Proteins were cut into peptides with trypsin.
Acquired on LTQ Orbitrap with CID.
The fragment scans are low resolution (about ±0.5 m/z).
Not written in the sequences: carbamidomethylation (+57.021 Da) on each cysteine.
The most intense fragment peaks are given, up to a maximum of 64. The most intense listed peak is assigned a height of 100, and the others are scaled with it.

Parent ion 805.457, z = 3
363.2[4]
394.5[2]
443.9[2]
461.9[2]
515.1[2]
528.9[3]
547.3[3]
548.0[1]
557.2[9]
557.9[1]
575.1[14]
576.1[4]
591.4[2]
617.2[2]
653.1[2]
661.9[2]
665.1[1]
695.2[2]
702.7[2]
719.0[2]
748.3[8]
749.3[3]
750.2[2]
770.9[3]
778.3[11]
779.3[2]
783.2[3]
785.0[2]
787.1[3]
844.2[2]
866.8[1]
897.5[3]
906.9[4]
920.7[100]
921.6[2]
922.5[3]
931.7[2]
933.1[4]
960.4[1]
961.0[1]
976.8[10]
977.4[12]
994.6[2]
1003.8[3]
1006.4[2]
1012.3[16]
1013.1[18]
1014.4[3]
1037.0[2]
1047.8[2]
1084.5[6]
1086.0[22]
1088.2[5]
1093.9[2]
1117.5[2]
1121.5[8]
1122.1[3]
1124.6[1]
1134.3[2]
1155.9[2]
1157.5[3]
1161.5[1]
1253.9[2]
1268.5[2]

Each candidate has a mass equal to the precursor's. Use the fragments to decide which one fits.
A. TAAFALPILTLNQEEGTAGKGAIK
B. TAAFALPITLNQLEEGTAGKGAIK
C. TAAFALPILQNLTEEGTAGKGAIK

C

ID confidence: 99%
Peak annotations: 363.2 a4, 547.3 a6, 557.2 b6-H2O, 575.1 b6, 576.1 b6 iso1, 695.2 y14++, 748.3 y22+++, 920.7 y18++, 931.7 y10, 977.4 y19++, 1012.3 y20++, 1014.4 b20++, 1086.0 y21++, 1121.5 y22++, 1157.5 y23++